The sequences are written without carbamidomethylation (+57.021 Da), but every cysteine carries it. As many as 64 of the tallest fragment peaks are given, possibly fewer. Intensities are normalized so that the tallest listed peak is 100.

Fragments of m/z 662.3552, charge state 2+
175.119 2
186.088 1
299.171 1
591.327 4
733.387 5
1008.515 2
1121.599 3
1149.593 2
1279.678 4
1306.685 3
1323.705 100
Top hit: NAIVVVDATPFR with a sodium ion in place of a proton (+21.982 Da); the site is not settled
Confidence: 40%
Measured neutral mass: 1322.696 Da
Identified fragments: y1 at 175.119 | b2 at 186.088 | b3 at 299.171 | y5 at 591.327 | b7 at 733.387 | y9-NH3 at 1008.515 | y10-NH3 at 1121.599 | b11 at 1149.593 | p at 1323.705

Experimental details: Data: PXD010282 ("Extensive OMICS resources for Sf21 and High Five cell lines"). Organisms in this study: Spodoptera frugiperda and Trichoplusia ni. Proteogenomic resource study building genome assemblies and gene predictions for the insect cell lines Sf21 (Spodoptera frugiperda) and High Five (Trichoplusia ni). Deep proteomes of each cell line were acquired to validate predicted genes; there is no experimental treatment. Sample conditions: strain: High Five; material: cells; extract: tryptic peptides, high pH reversed-phase prefractionated; method: MaxQuant Andromeda peak list, HCD FTMS. The digestion used trypsin. Fragments with a clear isotope pattern were recalculated as singly charged ions.